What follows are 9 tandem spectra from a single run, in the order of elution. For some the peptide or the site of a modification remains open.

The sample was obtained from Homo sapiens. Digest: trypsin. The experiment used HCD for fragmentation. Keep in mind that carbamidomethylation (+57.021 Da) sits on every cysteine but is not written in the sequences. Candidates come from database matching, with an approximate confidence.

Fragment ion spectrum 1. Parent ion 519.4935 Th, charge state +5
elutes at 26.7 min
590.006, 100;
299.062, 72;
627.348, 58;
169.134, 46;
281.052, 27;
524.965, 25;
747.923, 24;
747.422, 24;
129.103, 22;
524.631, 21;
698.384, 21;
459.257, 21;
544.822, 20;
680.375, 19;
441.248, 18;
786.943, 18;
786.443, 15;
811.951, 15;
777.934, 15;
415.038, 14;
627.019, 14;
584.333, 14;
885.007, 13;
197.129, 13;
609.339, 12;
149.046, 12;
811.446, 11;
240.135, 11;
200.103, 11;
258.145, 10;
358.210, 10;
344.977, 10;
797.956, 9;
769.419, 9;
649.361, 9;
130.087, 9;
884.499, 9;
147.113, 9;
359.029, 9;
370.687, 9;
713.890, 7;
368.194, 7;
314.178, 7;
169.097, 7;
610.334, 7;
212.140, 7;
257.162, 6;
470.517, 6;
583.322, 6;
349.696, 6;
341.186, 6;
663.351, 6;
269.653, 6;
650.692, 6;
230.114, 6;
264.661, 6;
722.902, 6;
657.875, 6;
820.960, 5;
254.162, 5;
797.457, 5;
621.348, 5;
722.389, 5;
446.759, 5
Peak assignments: 147.113 -> y1 +K | 583.322 -> y5 | 680.375 -> y6 +P | 786.443 -> y14²⁺ | 524.631 -> y14³⁺ | 884.499 -> y16²⁺ +PV | 590.006 -> y16³⁺ | 358.210 -> b3 +KTQ | 459.257 -> b4 +T | 627.348 -> b6 +PA | 314.178 -> b6²⁺ | 698.384 -> b7 +A | 349.696 -> b7²⁺ | 129.103 -> y1-H2O | 130.087 -> y1-NH3 | 257.162 -> y2-H2O | 258.145 -> y2-NH3 | 663.351 -> y6-NH3 | 777.934 -> y14-NH3²⁺ | 212.140 -> b2-H2O | 341.186 -> b3-NH3 | 441.248 -> b4-H2O | 269.653 -> b5-H2O²⁺ | 609.339 -> b6-H2O | 169.097 -> internal PA | 169.134 -> internal PV-CO | 197.129 -> internal PV | 200.103 -> internal AQ | 230.114 -> internal TQ | 240.135 -> internal PAA | 254.162 -> internal PR | 368.194 -> internal PAAQ | 524.965 -> y14³⁺+i | 786.943 -> y14²⁺+i | 885.007 -> y16²⁺+i
Candidate sequences: {"KTQTPAAQPVPRPVSQARPPPNQK": "good"}
Formula: C113H189N37O33; Measured neutral mass: 2592.431 Da

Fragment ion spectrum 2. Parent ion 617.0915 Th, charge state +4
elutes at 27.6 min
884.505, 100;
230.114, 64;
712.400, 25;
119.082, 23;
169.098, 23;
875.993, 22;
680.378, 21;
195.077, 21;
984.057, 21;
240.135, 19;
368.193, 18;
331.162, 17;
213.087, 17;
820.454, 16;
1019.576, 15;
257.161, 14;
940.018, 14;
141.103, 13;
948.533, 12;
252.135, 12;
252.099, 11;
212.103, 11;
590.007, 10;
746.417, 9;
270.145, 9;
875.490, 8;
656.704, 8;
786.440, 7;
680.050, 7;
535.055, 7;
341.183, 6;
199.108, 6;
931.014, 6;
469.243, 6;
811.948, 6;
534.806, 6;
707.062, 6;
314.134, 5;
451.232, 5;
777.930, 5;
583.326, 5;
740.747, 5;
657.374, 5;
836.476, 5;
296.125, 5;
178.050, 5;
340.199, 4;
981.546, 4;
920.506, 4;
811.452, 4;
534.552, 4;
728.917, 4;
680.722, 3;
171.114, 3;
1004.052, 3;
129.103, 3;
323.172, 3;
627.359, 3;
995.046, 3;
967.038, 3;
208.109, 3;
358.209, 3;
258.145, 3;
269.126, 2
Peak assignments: 583.326 -> y5 | 680.378 -> y6 +P | 836.476 -> y7 +R | 786.440 -> y14²⁺ | 884.505 -> y16²⁺ +PV | 590.007 -> y16³⁺ | 948.533 -> y17²⁺ +Q | 984.057 -> y18²⁺ +A | 1019.576 -> y19²⁺ +A | 680.050 -> y19³⁺ | 712.400 -> y20³⁺ +P | 534.552 -> y20⁴⁺ | 230.114 -> b2 +TQ | 331.162 -> b3 +T | 129.103 -> y1-H2O | 257.161 -> y2-H2O | 258.145 -> y2-NH3 | 469.243 -> y4-NH3 | 728.917 -> y13-H2O²⁺ | 777.930 -> y14-NH3²⁺ | 875.490 -> y16-H2O²⁺ | 875.993 -> y16-NH3²⁺ | 940.018 -> y17-NH3²⁺ | 212.103 -> b2-H2O | 213.087 -> b2-NH3 | 314.134 -> b3-NH3 | 981.546 -> b19-H2O²⁺ | 141.103 -> internal PA-CO | 169.098 -> internal PA | 171.114 -> internal TP-CO | 199.108 -> internal TP | 240.135 -> internal PAA | 252.135 -> internal TPA-H2O | 270.145 -> internal TPA | 341.183 -> internal TPAA | 368.193 -> internal PAAQ | 534.806 -> y20⁴⁺+i | 535.055 -> y20⁴⁺+2i
Candidate sequences: {"TQTPAAQPVPRPVSQARPPPNQK": "good"}
Formula: C107H177N35O32; Measured neutral mass: 2464.337 Da

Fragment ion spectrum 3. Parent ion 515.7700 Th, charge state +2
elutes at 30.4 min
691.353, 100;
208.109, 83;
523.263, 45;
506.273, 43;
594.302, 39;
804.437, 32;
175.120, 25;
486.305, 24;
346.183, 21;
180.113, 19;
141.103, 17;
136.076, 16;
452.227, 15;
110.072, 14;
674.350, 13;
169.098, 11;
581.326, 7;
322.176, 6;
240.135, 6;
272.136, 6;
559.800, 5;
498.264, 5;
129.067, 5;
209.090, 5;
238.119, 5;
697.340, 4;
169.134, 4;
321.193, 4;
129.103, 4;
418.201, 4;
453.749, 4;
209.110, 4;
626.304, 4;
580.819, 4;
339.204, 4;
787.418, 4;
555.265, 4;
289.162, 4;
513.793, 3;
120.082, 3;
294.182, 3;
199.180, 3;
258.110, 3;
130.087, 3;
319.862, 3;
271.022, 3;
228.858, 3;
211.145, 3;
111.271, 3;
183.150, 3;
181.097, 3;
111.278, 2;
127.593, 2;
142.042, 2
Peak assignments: 175.120 -> y1 +R | 289.162 -> y2 +N | 452.227 -> y3 +Y | 523.263 -> y4 +A | 594.302 -> y5 +A | 691.353 -> y6 +P | 346.183 -> y6²⁺ | 804.437 -> y7 +I | 339.204 -> b3 +QPI | 272.136 -> y2-NH3 | 787.418 -> y7-NH3 | 208.109 -> b2-H2O | 209.090 -> b2-NH3 | 321.193 -> b3-H2O | 322.176 -> b3-NH3 | 506.273 -> parent-H2O²⁺ | 141.103 -> internal PA-CO | 169.098 -> internal PA | 183.150 -> internal PI-CO | 211.145 -> internal PI | 240.135 -> internal PAA | 136.076 -> imm(Y) | 209.110 -> b2-H2O+i
Candidate sequences: {"QPIPAAYNR with an M+1 precursor": "fair", "Q(+0.98)PIPAAYNR": "speculative"}
Measured neutral mass: 1029.525 Da (M+1 peak)

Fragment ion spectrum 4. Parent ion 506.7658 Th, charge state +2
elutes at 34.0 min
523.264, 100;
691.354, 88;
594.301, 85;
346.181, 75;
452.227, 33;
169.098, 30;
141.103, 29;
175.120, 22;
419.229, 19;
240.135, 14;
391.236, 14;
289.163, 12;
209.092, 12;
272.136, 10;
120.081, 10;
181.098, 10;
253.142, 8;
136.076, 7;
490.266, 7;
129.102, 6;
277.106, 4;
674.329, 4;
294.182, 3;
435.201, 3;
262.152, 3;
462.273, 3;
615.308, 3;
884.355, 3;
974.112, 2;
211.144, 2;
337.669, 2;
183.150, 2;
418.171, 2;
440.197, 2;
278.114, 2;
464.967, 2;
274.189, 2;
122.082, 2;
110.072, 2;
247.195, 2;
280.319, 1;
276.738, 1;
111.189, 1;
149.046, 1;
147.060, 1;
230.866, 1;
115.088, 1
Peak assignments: 175.120 -> y1 +R | 289.163 -> y2 +N | 452.227 -> y3 +Y | 523.264 -> y4 +A | 594.301 -> y5 +A | 691.354 -> y6 +P | 346.181 -> y6²⁺ | 209.092 -> b2 +(-17.03)-QP | 419.229 -> b4 +IP | 490.266 -> b5 +A | 272.136 -> y2-NH3 | 435.201 -> y3-NH3 | 674.329 -> y6-NH3 | 337.669 -> y6-NH3²⁺ | 181.098 -> a2 | 294.182 -> a3 | 391.236 -> a4 | 462.273 -> a5 | 141.103 -> internal PA-CO | 169.098 -> internal PA | 183.150 -> internal PI-CO | 211.144 -> internal PI | 240.135 -> internal PAA | 278.114 -> internal YN | 136.076 -> imm(Y)
Candidate sequences: {"(-17.03)-QPIPAAYNR": "firm"}
Formula: C46H69N13O13; Measured neutral mass: 1011.517 Da

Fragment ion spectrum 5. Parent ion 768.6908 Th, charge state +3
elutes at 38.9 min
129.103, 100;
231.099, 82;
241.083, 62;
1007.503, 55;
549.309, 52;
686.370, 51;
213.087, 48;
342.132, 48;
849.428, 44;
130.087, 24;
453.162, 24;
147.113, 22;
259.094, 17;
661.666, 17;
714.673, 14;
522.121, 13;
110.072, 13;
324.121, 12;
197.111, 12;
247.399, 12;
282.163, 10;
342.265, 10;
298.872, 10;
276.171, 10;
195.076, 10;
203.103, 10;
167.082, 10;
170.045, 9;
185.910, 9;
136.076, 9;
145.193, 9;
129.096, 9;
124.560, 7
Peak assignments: 147.113 -> y1 +K | 549.309 -> y5 | 686.370 -> y6 +H | 849.428 -> y7 +Y | 1007.503 -> y9 +GT | 259.094 -> b2 +EE | 129.103 -> y1-H2O | 130.087 -> y1-NH3 | 241.083 -> b2-H2O | 342.132 -> b3-H2O | 231.099 -> a2 | 276.171 -> internal FK | 110.072 -> imm(H) | 136.076 -> imm(Y)
Candidate sequences: {"EETEGFKIDTM(+15.99)GTYHGMTLK": "good"}
Formula: C99H154N24O35S2; Measured neutral mass: 2303.051 Da

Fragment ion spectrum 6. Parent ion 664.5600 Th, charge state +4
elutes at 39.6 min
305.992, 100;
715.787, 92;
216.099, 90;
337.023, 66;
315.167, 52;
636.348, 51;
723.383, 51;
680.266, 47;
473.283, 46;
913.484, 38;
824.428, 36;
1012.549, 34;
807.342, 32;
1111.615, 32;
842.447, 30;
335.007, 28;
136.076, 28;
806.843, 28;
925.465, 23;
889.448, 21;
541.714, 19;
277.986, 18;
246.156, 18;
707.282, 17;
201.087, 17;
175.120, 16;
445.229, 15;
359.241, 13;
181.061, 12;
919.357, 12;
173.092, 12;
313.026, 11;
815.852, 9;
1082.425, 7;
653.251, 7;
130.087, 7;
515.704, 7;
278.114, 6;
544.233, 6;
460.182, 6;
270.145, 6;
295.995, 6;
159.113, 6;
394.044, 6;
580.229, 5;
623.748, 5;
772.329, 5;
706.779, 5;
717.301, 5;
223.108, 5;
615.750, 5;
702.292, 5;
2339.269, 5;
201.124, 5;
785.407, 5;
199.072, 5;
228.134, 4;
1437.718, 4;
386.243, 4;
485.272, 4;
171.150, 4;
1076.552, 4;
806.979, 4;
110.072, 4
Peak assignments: 175.120 -> y1 +R | 246.156 -> y2 +A | 359.241 -> y3 +L | 473.283 -> y4 +N | 636.348 -> y5 +Y | 723.383 -> y6 +S | 824.428 -> y7 +T | 201.087 -> b2 +AE | 653.251 -> b6 | 919.357 -> b8 +EH | 460.182 -> b8²⁺ | 1082.425 -> b9 +Y | 541.714 -> b9²⁺ | 680.266 -> b11²⁺ +YN | 715.787 -> b12²⁺ +A | 772.329 -> b13²⁺ +I | 815.852 -> b14²⁺ +S | 544.233 -> b14³⁺ | 706.779 -> b12-H2O²⁺ | 806.843 -> b14-H2O²⁺ | 173.092 -> a2 | 201.124 -> internal IS | 228.134 -> internal NL | 278.114 -> internal YN | 110.072 -> imm(H) | 136.076 -> imm(Y) | 707.282 -> b12-H2O²⁺+i | 807.342 -> b14-H2O²⁺+i
Candidate sequences: {"AEAEHDEHYYNAISVTTSYNLAR with an M+1 precursor": "good"}
Formula: C115H168N32O41; Measured neutral mass: 2654.211 Da (M+1 peak)

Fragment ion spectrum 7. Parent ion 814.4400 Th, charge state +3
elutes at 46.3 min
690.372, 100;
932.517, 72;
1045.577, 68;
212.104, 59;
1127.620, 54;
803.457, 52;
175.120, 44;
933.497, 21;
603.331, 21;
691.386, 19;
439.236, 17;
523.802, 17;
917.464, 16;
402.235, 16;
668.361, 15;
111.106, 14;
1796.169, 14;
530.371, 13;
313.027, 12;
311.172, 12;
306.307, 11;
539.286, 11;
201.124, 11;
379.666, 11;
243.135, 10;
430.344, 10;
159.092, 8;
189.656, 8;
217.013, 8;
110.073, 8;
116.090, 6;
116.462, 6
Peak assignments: 175.120 -> y1 +R | 690.372 -> y5 | 803.457 -> y6 +L | 402.235 -> y6²⁺ | 1045.577 -> y8 +LE | 539.286 -> b5 | 1127.620 -> y9-NH3 | 201.124 -> a2 | 212.104 -> internal PN | 243.135 -> internal LE | 311.172 -> internal PNV | 439.236 -> internal PNVQ | 110.073 -> imm(H) | 159.092 -> imm(W)
Candidate sequences: {"LDPNVQKWDVTVLELSYHKR with an M+1 precursor": "good"}
Formula: C111H174N30O32; Measured neutral mass: 2440.298 Da (M+1 peak)

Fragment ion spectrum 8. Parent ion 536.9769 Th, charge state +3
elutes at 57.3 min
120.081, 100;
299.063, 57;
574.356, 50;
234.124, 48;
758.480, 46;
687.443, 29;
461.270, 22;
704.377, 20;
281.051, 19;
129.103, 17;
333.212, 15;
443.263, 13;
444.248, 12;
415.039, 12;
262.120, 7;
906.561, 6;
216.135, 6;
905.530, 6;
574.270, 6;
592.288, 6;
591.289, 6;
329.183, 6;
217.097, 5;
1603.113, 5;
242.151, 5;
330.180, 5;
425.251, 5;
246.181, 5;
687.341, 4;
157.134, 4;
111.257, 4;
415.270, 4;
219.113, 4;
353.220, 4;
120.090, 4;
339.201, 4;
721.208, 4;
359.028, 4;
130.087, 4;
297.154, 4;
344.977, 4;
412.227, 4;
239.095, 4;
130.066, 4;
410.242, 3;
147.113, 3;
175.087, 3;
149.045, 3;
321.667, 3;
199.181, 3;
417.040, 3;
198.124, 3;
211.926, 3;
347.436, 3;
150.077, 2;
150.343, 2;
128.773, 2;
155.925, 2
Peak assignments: 147.113 -> y1 +K | 246.181 -> y2 +V | 333.212 -> y3 +S | 461.270 -> y4 +Q | 574.356 -> y5 +L | 687.443 -> y6 +I | 758.480 -> y7 +A | 905.530 -> y8 +F | 262.120 -> b2 +NF | 591.289 -> b5 +SKN | 704.377 -> b6 +I | 129.103 -> y1-H2O | 130.087 -> y1-NH3 | 443.263 -> y4-H2O | 444.248 -> y4-NH3 | 574.270 -> b5-NH3 | 687.341 -> b6-NH3 | 234.124 -> a2 | 198.124 -> internal SK-H2O | 216.135 -> internal SK | 219.113 -> internal FA | 242.151 -> internal LQ | 329.183 -> internal LQS | 120.081 -> imm(F)
Candidate sequences: {"NFSKNIFAILQSVK": "firm"}
Formula: C75H121N19O20; Measured neutral mass: 1607.909 Da

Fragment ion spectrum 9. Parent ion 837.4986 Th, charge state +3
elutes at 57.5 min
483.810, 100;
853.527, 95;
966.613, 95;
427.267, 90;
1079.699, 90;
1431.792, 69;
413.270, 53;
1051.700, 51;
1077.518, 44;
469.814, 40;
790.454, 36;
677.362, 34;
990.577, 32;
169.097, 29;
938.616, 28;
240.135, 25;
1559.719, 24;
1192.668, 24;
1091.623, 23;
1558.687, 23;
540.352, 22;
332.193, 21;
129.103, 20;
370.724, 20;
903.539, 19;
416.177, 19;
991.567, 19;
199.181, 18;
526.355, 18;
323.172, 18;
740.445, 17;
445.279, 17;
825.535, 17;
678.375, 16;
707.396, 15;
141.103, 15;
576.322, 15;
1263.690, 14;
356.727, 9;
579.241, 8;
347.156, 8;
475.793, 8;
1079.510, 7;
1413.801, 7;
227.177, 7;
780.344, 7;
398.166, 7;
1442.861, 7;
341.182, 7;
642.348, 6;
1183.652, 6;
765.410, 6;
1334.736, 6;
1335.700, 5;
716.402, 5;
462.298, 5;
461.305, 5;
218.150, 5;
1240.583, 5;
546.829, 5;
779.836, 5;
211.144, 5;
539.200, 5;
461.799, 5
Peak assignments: 218.150 -> y2 +AK | 332.193 -> y3 +N | 445.279 -> y4 +L | 576.322 -> y5 +M | 677.362 -> y6 +T | 790.454 -> y7 +I | 903.539 -> y8 +L | 990.577 -> y9 +S | 1091.623 -> y10 +T | 1192.668 -> y11 +T | 1263.690 -> y12 +A | 1334.736 -> y13 +A | 1431.792 -> y14 +P | 716.402 -> y14²⁺ | 740.445 -> b7 | 370.724 -> b7²⁺ | 853.527 -> b8 +I | 427.267 -> b8²⁺ | 966.613 -> b9 +I | 483.810 -> b9²⁺ | 1079.699 -> b10 +I | 540.352 -> b10²⁺ | 129.103 -> y1-H2O | 1413.801 -> y14-H2O | 707.396 -> y14-H2O²⁺ | 169.097 -> b2-NH3 | 825.535 -> a8 | 938.616 -> a9 | 1051.700 -> a10 | 199.181 -> internal II-CO | 211.144 -> internal PI | 227.177 -> internal II | 240.135 -> internal PAA | 341.182 -> internal PAAT
Candidate sequences: {"KGSRTPIIIIPAATTSLITMLNAK": "firm"}
Formula: C112H200N30O32S; Measured neutral mass: 2509.474 Da